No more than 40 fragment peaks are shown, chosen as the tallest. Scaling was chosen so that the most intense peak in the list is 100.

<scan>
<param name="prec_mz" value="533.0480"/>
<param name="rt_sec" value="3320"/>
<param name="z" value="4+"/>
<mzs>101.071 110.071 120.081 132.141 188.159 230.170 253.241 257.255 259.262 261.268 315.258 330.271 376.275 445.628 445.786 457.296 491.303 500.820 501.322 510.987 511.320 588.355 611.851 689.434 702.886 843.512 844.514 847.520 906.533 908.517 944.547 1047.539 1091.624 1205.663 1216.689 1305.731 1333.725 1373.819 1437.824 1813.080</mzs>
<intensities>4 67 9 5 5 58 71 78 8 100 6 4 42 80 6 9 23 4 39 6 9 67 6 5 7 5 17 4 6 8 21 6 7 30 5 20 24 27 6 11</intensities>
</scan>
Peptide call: (tmt)-NK(tmt)QDFNQAHPDK(tmt)
Reliability: 99%
Modifications: a TMT 6/10/11-plex tag on the N-terminus, a TMT 6/10/11-plex tag on K2 and a TMT 6/10/11-plex tag on K12; Theoretical neutral mass: 2128.1634 Da; Error: -0.2 ppm; Matched intensity: 42%; Protein: Lectin, mannose-binding 1 (MGAL_10B045010, A0A8B6CGY0); Precursor neutral mass: 2128.163 Da; Order not fixed by the main ion series: N1-D4
Peak assignments:
376.275  y1
491.303  y2
588.355  y3
944.547  b4
1091.624  b5
1205.663  b6
1333.725  b7
702.886  b8^2
1305.731  a7
101.071  imm(Q)
110.071  imm(H)
120.081  imm(F)
230.170  cleaved tag

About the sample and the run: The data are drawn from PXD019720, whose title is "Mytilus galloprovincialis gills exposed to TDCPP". Material from Mytilus galloprovincialis was analysed. Conditions of this sample: run type: fraction series; material: gills; mixed conditions: control, solvent control (acetone) and TDCPP 10 µg/L at 7 and 28 days; extract: high pH reversed-phase peptide fraction; fraction: fraction 5. enzyme=trypsin. The peptides were measured on LTQ Orbitrap Elite.